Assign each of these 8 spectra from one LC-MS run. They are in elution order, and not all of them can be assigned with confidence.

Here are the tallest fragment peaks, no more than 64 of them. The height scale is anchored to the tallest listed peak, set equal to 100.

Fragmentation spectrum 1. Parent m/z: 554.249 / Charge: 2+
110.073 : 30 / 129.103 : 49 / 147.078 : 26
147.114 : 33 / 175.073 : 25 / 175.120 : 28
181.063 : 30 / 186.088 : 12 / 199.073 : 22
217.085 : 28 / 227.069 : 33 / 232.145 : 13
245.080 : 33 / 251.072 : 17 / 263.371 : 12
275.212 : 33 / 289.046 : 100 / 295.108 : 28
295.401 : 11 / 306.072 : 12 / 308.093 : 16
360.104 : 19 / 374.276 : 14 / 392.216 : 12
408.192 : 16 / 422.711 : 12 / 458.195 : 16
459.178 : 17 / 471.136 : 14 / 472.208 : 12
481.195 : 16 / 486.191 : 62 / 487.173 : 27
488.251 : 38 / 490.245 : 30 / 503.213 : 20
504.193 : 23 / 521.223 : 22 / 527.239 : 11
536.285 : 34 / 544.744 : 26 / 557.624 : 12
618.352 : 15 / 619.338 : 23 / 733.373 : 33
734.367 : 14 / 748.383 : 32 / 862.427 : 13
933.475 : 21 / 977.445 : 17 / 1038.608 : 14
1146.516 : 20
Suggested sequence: EDEDEDVKK via the M+1 peak
Confidence: 99%
Alternative assignments: nothing close
Modified residues: none | Molecular formula: C44H71N11O22
Ions assigned: y1 at 147.114 | y2 at 275.212 | y3 at 374.276 | y5 at 618.352 | y6 at 733.373 | y7 at 862.427 | y8 at 977.445 | b2 at 245.080 | y1-H2O at 129.103 | y7-H2O²⁺ at 422.711 | b2-H2O at 227.069 | b4-H2O at 471.136 | a2 at 217.085 | precursor-H2O²⁺ at 544.744 | int. DED at 360.104 | int. DEDV at 459.178

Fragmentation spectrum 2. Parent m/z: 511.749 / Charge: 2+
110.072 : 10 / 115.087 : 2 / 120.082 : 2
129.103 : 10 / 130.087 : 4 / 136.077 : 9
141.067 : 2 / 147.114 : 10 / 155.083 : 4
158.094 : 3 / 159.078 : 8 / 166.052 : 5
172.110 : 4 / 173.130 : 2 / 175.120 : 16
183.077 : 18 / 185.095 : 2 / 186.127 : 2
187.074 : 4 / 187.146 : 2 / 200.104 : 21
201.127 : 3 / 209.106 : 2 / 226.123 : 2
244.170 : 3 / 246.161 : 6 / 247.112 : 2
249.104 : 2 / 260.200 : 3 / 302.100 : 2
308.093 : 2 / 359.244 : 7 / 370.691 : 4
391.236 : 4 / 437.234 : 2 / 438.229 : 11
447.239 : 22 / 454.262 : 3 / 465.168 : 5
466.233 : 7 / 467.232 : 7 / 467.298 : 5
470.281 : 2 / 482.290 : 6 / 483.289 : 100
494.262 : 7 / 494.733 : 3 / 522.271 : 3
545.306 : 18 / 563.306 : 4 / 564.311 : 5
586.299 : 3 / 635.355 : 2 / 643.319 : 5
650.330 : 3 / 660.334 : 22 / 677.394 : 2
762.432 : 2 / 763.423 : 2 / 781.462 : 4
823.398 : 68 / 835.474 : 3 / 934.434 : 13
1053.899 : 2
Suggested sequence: AQYDE(cam)LAR
Confidence: 70%
Alternative assignments: none of these 30%
Ions assigned: y1 at 175.120 | y2 at 246.161 | y3 at 359.244 | y4 at 545.306 | y5 at 660.334 | y6 at 823.398 | b2 at 200.104 | y1-NH3 at 158.094 | y5-NH3 at 643.319 | y7-NH3 at 934.434 | y7-H2O²⁺ at 467.232 | b2-NH3 at 183.077 | a2 at 172.110 | int. DE(cam) at 302.100 | int. YDE(cam) at 465.168 | immonium Y at 136.077

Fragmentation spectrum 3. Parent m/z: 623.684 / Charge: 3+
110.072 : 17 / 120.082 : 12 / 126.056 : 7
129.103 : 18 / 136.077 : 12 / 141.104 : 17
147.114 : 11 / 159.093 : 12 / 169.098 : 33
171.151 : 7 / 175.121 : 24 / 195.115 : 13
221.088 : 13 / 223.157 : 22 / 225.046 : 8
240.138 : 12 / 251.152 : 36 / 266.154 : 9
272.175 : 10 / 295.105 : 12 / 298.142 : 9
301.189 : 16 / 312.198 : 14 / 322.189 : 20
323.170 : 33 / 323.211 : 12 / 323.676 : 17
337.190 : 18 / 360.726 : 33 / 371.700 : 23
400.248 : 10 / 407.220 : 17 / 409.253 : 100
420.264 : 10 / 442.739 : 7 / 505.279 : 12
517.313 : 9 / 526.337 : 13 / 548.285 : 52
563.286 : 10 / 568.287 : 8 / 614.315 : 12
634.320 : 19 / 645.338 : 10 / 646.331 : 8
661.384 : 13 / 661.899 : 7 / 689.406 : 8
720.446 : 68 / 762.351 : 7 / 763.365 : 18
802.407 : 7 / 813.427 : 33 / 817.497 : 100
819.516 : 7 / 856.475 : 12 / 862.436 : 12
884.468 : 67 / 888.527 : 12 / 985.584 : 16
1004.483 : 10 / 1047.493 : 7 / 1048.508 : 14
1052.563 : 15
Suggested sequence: HLPEAPPAAPAPPPPKPGK
Confidence: 99%
Alternative assignments: nothing close
Modified residues: none | Molecular formula: C88H137N23O22
Ions assigned: y1 at 147.114 | y3 at 301.189 | y5 at 526.337 | y6²⁺ at 312.198 | y7 at 720.446 | y7²⁺ at 360.726 | y8 at 817.497 | y8²⁺ at 409.253 | y9 at 888.527 | y10 at 985.584 | y14²⁺ at 661.384 | b2 at 251.152 | b5 at 548.285 | b6 at 645.338 | b6²⁺ at 323.170 | b7²⁺ at 371.700 | b8 at 813.427 | b8²⁺ at 407.220 | b9 at 884.468 | b9²⁺ at 442.739 | b11 at 1052.563 | y1-H2O at 129.103 | a2 at 223.157 | a9 at 856.475 | int. AP-CO at 141.104 | int. AP at 169.098 | int. PP at 195.115 | int. PEA at 298.142 | int. PPK at 323.211 | int. APPA at 337.190 | int. PPPK at 420.264 | int. PPAAPA at 505.279 | int. PPPPK at 517.313 | int. PEAPPA at 563.286 | immonium H at 110.072

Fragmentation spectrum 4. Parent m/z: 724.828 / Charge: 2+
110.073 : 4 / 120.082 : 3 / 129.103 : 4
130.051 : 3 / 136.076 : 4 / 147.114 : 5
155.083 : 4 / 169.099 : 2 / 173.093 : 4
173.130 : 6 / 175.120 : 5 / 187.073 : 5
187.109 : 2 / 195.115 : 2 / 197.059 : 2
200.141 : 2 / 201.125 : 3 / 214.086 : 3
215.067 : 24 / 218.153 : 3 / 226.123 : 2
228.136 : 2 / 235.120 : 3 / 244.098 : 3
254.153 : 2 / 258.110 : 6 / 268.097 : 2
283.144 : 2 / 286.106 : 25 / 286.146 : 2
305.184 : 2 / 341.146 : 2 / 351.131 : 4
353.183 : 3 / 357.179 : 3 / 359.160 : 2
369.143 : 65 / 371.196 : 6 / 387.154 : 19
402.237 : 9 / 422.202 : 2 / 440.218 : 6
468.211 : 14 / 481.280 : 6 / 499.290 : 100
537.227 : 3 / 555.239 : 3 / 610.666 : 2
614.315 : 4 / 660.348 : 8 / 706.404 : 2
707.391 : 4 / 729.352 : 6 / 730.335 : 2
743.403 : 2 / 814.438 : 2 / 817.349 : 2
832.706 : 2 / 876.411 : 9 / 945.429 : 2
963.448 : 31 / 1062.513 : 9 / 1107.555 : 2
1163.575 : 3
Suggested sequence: (fo)-GEATVSFDDPPSAK
Confidence: 90%
Alternative assignments: nothing close
Modified residues: formylation on the N-terminus | Molecular formula: C62H93N15O25
Ions assigned: y1 at 147.114 | y2 at 218.153 | y3 at 305.184 | y4 at 402.237 | y5 at 499.290 | y6 at 614.315 | y7 at 729.352 | y8 at 876.411 | y9 at 963.448 | y10 at 1062.513 | y11 at 1163.575 | b2 at 215.067 | b3 at 286.106 | b4 at 387.154 | y1-H2O at 129.103 | y2-H2O at 200.141 | y2-NH3 at 201.125 | y5-H2O at 481.280 | y9-H2O at 945.429 | b2-H2O at 197.059 | b3-H2O at 268.097 | b4-H2O at 369.143 | b5-H2O at 468.211 | b6-H2O at 555.239 | b8-H2O at 817.349 | a2 at 187.073 | a3 at 258.110 | a4 at 359.160 | int. AT-H2O at 155.083 | int. VS-H2O at 169.099 | int. AT at 173.093 | int. VS at 187.109 | int. PP at 195.115 | int. PPSA at 353.183 | immonium F at 120.082

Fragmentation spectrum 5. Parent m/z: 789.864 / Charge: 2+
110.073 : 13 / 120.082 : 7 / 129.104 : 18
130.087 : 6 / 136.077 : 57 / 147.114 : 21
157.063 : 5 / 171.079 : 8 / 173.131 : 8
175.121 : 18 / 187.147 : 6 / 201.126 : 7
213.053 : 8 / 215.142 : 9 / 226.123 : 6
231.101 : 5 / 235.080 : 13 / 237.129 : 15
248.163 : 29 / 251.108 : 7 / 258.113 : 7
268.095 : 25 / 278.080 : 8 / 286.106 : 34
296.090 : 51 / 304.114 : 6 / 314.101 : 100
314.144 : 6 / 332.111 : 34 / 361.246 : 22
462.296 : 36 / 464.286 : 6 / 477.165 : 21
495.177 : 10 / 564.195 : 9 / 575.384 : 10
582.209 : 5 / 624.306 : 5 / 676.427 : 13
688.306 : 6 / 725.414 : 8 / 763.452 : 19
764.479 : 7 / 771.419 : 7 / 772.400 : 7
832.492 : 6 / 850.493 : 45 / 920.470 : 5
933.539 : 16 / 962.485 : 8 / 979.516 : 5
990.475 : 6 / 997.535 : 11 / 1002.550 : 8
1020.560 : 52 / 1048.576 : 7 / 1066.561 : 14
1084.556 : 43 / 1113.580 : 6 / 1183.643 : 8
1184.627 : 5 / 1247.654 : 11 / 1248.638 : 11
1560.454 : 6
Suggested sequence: (fo)-DSTYSM(ox)SSTLTLTK
Confidence: 85%
Alternative assignments: none of these 15%
Modified residues: formylation on the N-terminus and oxidation on M6 | Molecular formula: C65H107N15O28S
Ions assigned: y1 at 147.114 | y2 at 248.163 | y3 at 361.246 | y4 at 462.296 | y5 at 575.384 | y6 at 676.427 | y7 at 763.452 | y8 at 850.493 | y9 at 997.535 | y10 at 1084.556 | y11²⁺ at 624.306 | b3 at 332.111 | b4 at 495.177 | b5 at 582.209 | y1-H2O at 129.104 | y1-NH3 at 130.087 | y8-H2O at 832.492 | y9-CH4SO at 933.539 | y9-H2O at 979.516 | y10-CH4SO at 1020.560 | y10-H2O at 1066.561 | b2-H2O at 213.053 | b3-H2O at 314.101 | b4-H2O at 477.165 | b5-H2O at 564.195 | a3 at 304.114 | int. TL-CO at 187.147 | int. TL at 215.142 | immonium Y at 136.077

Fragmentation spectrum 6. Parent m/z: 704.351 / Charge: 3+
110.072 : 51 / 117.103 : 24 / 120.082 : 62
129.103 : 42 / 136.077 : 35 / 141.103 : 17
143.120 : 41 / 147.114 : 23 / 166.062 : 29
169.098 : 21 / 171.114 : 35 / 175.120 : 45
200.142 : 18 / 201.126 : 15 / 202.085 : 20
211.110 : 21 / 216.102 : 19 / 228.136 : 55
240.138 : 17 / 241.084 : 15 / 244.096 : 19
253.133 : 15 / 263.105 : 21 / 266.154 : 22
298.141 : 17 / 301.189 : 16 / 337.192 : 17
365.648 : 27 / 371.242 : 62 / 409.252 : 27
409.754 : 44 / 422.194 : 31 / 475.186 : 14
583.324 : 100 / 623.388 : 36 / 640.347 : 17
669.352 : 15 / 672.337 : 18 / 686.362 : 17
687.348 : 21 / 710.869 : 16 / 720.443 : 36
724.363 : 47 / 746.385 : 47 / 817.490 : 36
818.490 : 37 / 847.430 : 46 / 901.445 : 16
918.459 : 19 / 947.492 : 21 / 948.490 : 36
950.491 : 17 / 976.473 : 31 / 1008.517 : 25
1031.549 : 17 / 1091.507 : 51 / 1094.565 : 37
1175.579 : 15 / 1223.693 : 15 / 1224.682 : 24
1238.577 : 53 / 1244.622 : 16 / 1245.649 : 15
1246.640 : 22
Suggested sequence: (fo)-HPDSHQLFIGNLPHEVDK
Confidence: 30%
Alternative assignments: none of these 70%
Ions assigned: y1 at 147.114 | y6 at 724.363 | y9 at 1008.517 | b1 at 166.062 | b6²⁺ at 365.648 | b7²⁺ at 422.194 | y1-H2O at 129.103 | immonium H at 110.072 | immonium F at 120.082

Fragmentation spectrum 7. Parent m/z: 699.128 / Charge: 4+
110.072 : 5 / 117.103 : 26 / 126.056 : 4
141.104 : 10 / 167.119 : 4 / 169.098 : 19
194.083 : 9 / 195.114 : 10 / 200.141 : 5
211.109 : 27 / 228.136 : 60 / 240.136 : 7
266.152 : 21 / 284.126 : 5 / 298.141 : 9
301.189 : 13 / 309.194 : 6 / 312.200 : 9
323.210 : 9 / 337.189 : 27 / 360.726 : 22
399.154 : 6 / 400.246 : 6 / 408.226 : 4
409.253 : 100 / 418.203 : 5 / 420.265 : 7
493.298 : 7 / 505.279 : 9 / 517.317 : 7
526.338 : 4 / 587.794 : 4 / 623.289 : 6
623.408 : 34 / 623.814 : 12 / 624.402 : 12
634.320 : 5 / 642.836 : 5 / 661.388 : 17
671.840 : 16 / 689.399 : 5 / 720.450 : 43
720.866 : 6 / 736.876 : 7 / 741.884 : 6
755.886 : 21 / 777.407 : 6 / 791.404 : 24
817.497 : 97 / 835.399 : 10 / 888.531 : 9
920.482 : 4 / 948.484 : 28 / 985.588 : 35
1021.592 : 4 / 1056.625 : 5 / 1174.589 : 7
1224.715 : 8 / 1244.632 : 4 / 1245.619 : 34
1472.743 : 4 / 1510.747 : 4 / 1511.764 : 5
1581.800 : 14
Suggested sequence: VQPGEN(deam)SVLHLPEAPPAAPAPPPPKPGK
Confidence: 75%
Alternative assignments: none of these 25%
Ions assigned: y3 at 301.189 | y5 at 526.338 | y6²⁺ at 312.200 | y7 at 720.450 | y7²⁺ at 360.726 | y8 at 817.497 | y8²⁺ at 409.253 | y9 at 888.531 | y10 at 985.588 | y10²⁺ at 493.298 | y11 at 1056.625 | y13 at 1224.715 | y14²⁺ at 661.388 | b2 at 228.136 | b14 at 1472.743 | b14²⁺ at 736.876 | b2-NH3 at 211.109 | a2 at 200.141 | int. AP-CO at 141.104 | int. PP-CO at 167.119 | int. AP at 169.098 | int. PP at 195.114 | int. PAA at 240.136 | int. APP at 266.152 | int. PGE at 284.126 | int. PEA at 298.141 | int. PPK at 323.210 | int. APPA at 337.189 | int. PGEN(deam) at 399.154 | int. PAAPA at 408.226 | int. PPPK at 420.265 | int. PPAAPA at 505.279 | int. PPPPK at 517.317 | immonium H at 110.072

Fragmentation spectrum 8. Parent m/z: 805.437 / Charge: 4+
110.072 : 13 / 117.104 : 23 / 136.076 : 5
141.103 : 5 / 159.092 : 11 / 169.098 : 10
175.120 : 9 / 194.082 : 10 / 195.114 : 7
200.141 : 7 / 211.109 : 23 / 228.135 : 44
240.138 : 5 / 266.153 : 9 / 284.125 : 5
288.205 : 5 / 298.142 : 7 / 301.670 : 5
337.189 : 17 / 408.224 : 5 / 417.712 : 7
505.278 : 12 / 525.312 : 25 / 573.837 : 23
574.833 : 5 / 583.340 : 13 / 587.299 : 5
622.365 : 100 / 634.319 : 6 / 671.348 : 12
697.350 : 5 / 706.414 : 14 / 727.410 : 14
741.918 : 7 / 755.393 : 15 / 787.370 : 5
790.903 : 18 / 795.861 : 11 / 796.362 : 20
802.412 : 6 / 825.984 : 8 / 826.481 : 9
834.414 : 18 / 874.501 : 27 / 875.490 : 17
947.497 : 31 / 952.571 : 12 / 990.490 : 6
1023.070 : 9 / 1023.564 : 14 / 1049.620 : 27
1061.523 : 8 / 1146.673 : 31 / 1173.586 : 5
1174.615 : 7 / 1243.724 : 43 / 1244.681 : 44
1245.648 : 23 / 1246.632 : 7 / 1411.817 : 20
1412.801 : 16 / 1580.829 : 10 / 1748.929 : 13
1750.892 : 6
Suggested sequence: VQPGENSVLHLPEAPPAAPAPPPPKPGK(fo)ELR
Confidence: 40%
Alternative assignments: none of these 60%
Ions assigned: y1 at 175.120 | y2 at 288.205 | y6 at 727.410 | y8 at 952.571 | y9 at 1049.620 | y9²⁺ at 525.312 | y10 at 1146.673 | y10²⁺ at 573.837 | y11 at 1243.724 | y11²⁺ at 622.365 | y13 at 1411.817 | y13²⁺ at 706.414 | y14²⁺ at 741.918 | y16²⁺ at 825.984 | y17²⁺ at 874.501 | y17³⁺ at 583.340 | y20²⁺ at 1023.070 | b2 at 228.135 | b11 at 1174.615 | b2-NH3 at 211.109 | a2 at 200.141 | int. AP-CO at 141.103 | int. AP at 169.098 | int. PP at 195.114 | int. PAA at 240.138 | int. APP at 266.153 | int. PGE at 284.125 | int. PEA at 298.142 | int. APPA at 337.189 | int. PAAPA at 408.224 | int. PPAAPA at 505.278 | immonium H at 110.072 | y16²⁺ isotope at 826.481 | y20²⁺ isotope at 1023.564

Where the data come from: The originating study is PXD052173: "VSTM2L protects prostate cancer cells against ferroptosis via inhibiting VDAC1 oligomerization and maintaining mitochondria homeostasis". organism=Homo sapiens. The study asks how VSTM2L regulates ferroptosis in prostate cancer cells through VDAC1. Flag-tagged VDAC1 or VSTM2L was immunoprecipitated from overexpressing LNCaP cells and co-precipitated proteins were identified by mass spectrometry. Anti-Flag immunoprecipitation with protein A/G agarose from LNCaP lysates, SDS-PAGE, Coomassie staining, excision of differential bands, in-gel digestion; LC-MS/MS on Q Exactive HF. Conditions of this sample: strain: LNCaP; material: cells; health: prostate cancer; genotype: overexpression of Flag-VDAC1; treatment: anti-Flag pull-down of VDAC1; extract: anti-Flag immunoprecipitate, gel bands. Proteins were digested with trypsin. Note that the data were acquired on Q Exactive HF with HCD fragmentation.